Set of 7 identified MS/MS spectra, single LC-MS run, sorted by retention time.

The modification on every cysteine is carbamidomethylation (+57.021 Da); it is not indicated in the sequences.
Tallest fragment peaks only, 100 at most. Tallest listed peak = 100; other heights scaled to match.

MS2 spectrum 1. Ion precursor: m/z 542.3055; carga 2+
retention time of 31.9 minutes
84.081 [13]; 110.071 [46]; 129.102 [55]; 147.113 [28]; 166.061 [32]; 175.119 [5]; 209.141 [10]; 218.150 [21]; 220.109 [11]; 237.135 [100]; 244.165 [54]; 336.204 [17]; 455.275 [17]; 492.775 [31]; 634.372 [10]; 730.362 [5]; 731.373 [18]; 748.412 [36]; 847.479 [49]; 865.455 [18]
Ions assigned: y1 +K = 147.11, y5 = 634.37, y6 +N = 748.41, y7 +V = 847.48, y8^2 +H = 492.78, b2 +VH = 237.14, b3 +V = 336.20, y1-18 = 129.10, a2 = 209.14, imm. K-17 = 84.08, imm. H = 110.07
Possible sequences:
1) VHVNPAYRK 99%
Monoisotopic mass: 1082.5985 Da
Taxon: Pseudomonas putida
Measured neutral mass: 1082.596 Da

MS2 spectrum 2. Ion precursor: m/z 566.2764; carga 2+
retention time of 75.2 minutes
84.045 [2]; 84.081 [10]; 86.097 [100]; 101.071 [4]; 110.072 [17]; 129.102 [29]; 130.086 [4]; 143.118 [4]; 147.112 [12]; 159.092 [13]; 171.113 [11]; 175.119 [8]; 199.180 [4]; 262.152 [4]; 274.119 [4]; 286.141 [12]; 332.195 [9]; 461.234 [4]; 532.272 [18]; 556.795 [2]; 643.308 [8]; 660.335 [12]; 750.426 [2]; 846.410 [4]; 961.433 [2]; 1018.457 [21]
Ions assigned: y1 +K = 147.11, y3 +GQ = 332.20, y4 +E = 461.23, y5 +A = 532.27, y6 +Q = 660.34, y7 +W = 846.41, y8 +D = 961.43, y9 +G = 1018.46, b2 +LG = 171.11, b3 +D = 286.14, y1-18 = 129.10, y1-17 = 130.09, y6-17 = 643.31, a2 = 143.12, imm. E-18 = 84.05, imm. K-17 = 84.08, imm. L/I = 86.10, imm. Q = 101.07, imm. W = 159.09
Possible sequences:
1) LGDWQAEGQK 99%
Monoisotopic mass: 1130.5356 Da
Taxon: Pseudomonas putida
Measured neutral mass: 1130.538 Da

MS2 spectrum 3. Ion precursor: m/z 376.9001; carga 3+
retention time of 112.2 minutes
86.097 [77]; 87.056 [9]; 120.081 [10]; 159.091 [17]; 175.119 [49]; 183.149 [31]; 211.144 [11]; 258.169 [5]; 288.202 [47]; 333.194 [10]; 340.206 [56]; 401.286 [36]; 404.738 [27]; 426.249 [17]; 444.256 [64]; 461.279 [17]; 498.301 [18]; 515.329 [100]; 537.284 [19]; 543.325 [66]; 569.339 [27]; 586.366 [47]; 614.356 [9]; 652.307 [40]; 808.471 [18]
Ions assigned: y1 +R = 175.12, y2 +L = 288.20, y3 +L = 401.29, y4 +N = 515.33, y4^2 = 258.17, y5 +A = 586.37, b4 = 444.26, b5 +V = 543.33, b6 +A = 614.36, y4-17 = 498.30, y5-17 = 569.34, b4-18 = 426.25, imm. L/I = 86.10, imm. N = 87.06
Possible sequences:
1) SRVTVANLLR 99%
Monoisotopic mass: 1127.6775 Da
Taxon: Pseudomonas putida
Measured neutral mass: 1127.678 Da

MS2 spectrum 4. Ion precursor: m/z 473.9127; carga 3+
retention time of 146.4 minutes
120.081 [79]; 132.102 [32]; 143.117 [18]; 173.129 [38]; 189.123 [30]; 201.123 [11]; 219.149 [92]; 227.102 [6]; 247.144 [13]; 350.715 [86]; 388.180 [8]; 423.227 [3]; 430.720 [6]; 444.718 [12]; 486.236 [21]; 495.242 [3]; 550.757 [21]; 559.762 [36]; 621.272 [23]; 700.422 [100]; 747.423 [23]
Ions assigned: y1 +L = 132.10, y2 +G = 189.12, b5 = 621.27, b7^2 +PG = 388.18, b8^2 +L = 444.72, b9^2 +T = 495.24, b10^2 +E = 559.76, b9-18^2 = 486.24, b10-18^2 = 550.76
Possible sequences:
1) RPDDHPGLTELGL 99%
Monoisotopic mass: 1418.7154 Da
Taxon: Pseudomonas putida
Measured neutral mass: 1418.716 Da

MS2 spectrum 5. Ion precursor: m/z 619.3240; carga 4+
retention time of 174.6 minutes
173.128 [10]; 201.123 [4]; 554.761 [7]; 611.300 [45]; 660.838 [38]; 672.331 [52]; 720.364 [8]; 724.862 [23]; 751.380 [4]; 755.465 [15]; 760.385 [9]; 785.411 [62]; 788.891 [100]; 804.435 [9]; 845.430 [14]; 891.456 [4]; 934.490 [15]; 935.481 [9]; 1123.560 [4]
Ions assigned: y5 = 751.38, y9^2 = 554.76, y10^2 +L = 611.30, y11^2 +V = 660.84, y12^2 +Q = 724.86, y13^2 +A = 760.39, y14^2 +G = 788.89, y15^2 +L = 845.43, b6 = 672.33, b7 +L = 785.41, b18-17^2 = 935.48
Possible sequences:
1) TRDVAELLGAQVLNAGDYEQRR 90%
Monoisotopic mass: 2473.2673 Da
Taxon: Pseudomonas putida
Measured neutral mass: 2473.267 Da

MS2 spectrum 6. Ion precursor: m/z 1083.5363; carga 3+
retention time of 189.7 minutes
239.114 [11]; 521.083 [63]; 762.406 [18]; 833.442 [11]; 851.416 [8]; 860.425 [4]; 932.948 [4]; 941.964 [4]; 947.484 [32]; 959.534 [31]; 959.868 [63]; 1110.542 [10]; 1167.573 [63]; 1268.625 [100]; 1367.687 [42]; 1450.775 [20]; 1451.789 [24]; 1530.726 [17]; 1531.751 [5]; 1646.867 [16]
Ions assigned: y7 = 762.41, y8 +A = 833.44, y9 +N = 947.48, y10 +Y = 1110.54, y11 +G = 1167.57, y12 +T = 1268.63, y13 +V = 1367.69, y14 +Y = 1530.73, b2 +HT = 239.11, b15-17^2 = 851.42, b16-17^2 = 932.95
Possible sequences:
1) HTLGLFKLDSEFDNTYVTGYNAGTNTLTR 90%
Monoisotopic mass: 3247.5786 Da
Taxon: Pseudomonas putida
Measured neutral mass: 3247.587 Da

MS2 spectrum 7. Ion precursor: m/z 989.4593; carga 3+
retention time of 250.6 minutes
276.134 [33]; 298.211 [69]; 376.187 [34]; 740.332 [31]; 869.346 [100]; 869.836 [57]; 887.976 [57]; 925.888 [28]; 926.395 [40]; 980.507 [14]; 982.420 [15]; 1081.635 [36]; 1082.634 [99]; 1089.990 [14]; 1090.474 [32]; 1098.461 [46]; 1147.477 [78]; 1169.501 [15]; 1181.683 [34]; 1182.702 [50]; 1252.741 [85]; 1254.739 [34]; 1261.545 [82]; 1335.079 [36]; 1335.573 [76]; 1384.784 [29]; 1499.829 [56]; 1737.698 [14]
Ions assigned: y5 = 740.33, y8 +WGD = 1098.46, y9 +A = 1169.50, y15 = 1737.70, y15^2 = 869.35, y16^2 +L = 925.89, y17^2 +L = 982.42, y20^2 +DNT = 1147.48, y22^2 +DL = 1261.55, y23^2 +F = 1335.08, b3 +LAL = 298.21, internal LFD = 376.19, y16^2 13C = 926.40, y23^2 13C = 1335.57
Possible sequences:
1) LALFDLDNTLLGGDSDHAWGDYLCER 90%
Monoisotopic mass: 2965.3552 Da
Taxon: Pseudomonas putida
Measured neutral mass: 2965.356 Da

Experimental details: This sample is of Pseudomonas putida KT2440 origin. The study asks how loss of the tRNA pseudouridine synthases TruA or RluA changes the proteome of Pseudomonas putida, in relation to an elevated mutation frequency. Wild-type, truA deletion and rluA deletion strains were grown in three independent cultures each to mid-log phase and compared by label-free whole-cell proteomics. Sample conditions: strain: PaW85 (KT2440 isogenic); material: whole cells; genotype: truA deletion; medium: M9 glucose + casamino acids; time: mid-log phase. Cleaved with trypsin. The peptides were measured on LTQ Orbitrap XL.